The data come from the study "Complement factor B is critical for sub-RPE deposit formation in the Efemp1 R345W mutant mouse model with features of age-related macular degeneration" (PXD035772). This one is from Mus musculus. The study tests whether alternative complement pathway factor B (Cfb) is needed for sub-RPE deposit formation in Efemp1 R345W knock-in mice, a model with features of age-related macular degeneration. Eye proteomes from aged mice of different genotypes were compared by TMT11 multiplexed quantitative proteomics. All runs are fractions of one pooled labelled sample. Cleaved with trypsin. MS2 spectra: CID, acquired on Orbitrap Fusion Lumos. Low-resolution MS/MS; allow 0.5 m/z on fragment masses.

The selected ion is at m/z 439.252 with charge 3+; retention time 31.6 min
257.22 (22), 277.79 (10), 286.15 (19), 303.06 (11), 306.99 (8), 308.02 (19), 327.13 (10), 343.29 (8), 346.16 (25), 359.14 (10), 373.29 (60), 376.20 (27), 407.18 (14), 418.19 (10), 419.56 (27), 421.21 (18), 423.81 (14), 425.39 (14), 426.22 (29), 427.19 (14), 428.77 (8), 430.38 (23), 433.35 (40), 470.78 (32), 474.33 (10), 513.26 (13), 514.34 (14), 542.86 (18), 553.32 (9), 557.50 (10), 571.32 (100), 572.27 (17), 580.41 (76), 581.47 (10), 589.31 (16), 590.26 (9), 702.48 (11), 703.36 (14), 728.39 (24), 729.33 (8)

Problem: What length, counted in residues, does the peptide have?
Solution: 9 amino acid residues.

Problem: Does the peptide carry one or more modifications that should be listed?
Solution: Yes, this peptide has a TMT 6/10/11-plex tag on the N-terminus.

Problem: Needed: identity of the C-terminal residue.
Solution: Arginine (R).

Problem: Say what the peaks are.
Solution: b1+ +[TMT6plex]-L at 343.29, b3+ +LG at 513.26, b6++ +GDR at 421.21, b7++ +W at 514.34, b8++ +N at 571.32, p-H2O+++ at 433.35

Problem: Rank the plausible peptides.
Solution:
1. [TMT6plex]-LLGGDRWNR	0.98